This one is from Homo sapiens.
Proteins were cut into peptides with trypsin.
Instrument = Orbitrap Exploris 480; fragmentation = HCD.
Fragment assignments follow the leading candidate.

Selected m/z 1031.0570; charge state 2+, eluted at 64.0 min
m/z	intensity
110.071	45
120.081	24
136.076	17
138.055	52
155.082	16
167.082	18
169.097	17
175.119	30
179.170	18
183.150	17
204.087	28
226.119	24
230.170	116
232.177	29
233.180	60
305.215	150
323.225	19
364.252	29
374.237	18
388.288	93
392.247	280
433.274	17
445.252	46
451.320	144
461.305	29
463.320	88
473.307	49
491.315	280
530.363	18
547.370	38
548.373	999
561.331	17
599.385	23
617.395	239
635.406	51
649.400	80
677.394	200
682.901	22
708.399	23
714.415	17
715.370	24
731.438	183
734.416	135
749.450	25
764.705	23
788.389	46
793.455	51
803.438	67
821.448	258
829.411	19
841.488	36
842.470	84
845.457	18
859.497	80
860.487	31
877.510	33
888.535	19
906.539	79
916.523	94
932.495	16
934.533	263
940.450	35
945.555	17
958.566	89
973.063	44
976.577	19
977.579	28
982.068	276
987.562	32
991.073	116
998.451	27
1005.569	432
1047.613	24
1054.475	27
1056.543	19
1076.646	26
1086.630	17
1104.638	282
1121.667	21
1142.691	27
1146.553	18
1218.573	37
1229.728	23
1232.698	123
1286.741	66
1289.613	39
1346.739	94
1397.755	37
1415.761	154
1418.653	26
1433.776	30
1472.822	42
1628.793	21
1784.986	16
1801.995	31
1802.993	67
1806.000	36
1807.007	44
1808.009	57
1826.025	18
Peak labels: y1 +K[TMTpro] (451.320); y2 +P (548.373); y3 +S[Phospho] (715.370); y4 +N (829.411); y6 +VQ (1056.543); b1 +[TMTpro]-S (392.247); b2 +V (491.315); b3 +W (677.394); b4 +G (734.416); b5 +S (821.448); b6 +L (934.533); b7 +A (1005.569); b8 +V (1104.638); b9 +Q (1232.698); b10 +N (1346.739); y2-H2O (530.363); y3-H3PO4 (617.395); y4-H3PO4 (731.438); y5-H3PO4 (859.497); y5-NH3 (940.450); y6-H3PO4 (958.566); y8-H3PO4 (1142.691); y9-H3PO4 (1229.728); y10-H3PO4 (1286.741); y11-H3PO4 (1472.822); b2-H2O (473.307); b5-H2O (803.438); b6-H2O (916.523); b7-H2O (987.562); b8-H2O (1086.630); b11-H3PO4 (1415.761); a1 (364.252); a2 (463.320); a3 (649.400); a5 (793.455); a6 (906.539); a7 (977.579); a8 (1076.646); prec-H3PO4++ (982.068); tag ion (305.215)
Sequences that fit: {"[TMTpro]-SVWGSLAVQNS[Phospho]PK[TMTpro]": 0.99}
PTMs: a TMTpro tag on the N-terminus, phosphorylation on S11 and a TMTpro tag on K13; Theoretical neutral mass: 2060.0953 Da; Matched intensity: 73%; Species: Homo sapiens; Order not shown by the fragments: none